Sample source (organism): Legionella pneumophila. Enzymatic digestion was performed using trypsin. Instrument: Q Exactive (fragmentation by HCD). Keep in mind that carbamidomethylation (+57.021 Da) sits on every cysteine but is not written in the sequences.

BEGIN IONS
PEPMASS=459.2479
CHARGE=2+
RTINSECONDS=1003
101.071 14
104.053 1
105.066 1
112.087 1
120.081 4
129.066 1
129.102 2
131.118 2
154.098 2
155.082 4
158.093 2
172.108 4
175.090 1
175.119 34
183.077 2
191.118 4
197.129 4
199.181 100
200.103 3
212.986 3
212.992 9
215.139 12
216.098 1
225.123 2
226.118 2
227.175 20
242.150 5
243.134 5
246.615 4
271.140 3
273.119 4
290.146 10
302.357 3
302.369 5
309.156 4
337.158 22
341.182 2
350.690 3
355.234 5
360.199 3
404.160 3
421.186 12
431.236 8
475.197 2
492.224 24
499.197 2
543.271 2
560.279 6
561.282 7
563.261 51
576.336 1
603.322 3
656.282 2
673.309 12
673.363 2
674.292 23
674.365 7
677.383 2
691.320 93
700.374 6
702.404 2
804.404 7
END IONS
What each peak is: 175.119 y1; 290.146 y2; 421.186 y3; 492.224 y4; 246.615 y4(2+); 563.261 y5; 691.320 y6; 804.404 y7; 227.175 b2; 355.234 b3; 158.093 y1-NH3; 273.119 y2-NH3; 404.160 y3-NH3; 475.197 y4-NH3; 673.309 y6-H2O; 674.292 y6-NH3; 337.158 y6-H2O(2+); 199.181 a2; 172.108 internal QA-CO; 200.103 internal QA; 242.150 internal IQ; 271.140 internal QAA; 101.071 immonium Q; 104.053 immonium M; 112.087 immonium R-NH3
Assignment: LIQAAMDR
Estimated confidence: 99%
PTMs: none; Calculated mass: 916.4800 Da; Explained intensity: 78%; Bond coverage: 7 of 7; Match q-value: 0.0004